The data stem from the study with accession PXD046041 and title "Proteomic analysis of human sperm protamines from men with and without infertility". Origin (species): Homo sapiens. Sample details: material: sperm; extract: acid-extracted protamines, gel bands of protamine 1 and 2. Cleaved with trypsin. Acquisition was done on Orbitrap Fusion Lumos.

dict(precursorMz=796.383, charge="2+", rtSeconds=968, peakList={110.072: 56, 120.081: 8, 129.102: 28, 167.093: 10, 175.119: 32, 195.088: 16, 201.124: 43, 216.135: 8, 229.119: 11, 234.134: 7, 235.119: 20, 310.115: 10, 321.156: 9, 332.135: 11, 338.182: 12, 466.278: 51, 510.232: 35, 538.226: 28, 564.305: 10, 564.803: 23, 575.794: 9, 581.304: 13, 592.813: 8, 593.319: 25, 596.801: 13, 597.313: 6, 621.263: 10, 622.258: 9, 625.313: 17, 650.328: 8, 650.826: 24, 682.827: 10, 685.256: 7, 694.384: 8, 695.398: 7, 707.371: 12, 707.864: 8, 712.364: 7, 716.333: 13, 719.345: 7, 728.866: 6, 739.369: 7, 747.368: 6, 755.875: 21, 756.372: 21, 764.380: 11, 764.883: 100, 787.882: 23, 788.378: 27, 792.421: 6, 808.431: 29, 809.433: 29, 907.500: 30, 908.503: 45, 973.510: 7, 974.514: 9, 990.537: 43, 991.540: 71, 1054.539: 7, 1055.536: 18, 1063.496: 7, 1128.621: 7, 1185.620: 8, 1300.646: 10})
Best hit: DIDGHM[Oxidation]VNLDKYR, probability 99%
Mods: oxidation on M6
Formula: C67H106N20O23S
Matched intensity: 40%
Backbone bonds with an ion: 9 of 12
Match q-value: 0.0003
Source protein: Phospholipid hydroperoxide glutathione peroxidase GPX4 (GPX4, P36969)
Protein's organism: Homo sapiens
Measured neutral mass: 1590.751 Da
Ion assignments:
imm. H 110.072
y1+ 175.119
a2+ 201.124
b2+ 229.119
int(DGH) 310.115
y2-NH3+ 321.156
y2+ 338.182
y3+ 466.278
a5+ 510.232
b5+ 538.226
y4+ 581.304
b6-CH4SO+ 621.263
b6+ 685.256
y5+ 694.384
p-CH4SO++ 764.380
y6+ 808.431
y6+ isotope 809.433
y7+ 907.500
y8-CH4SO+ 990.537
y8+ 1054.539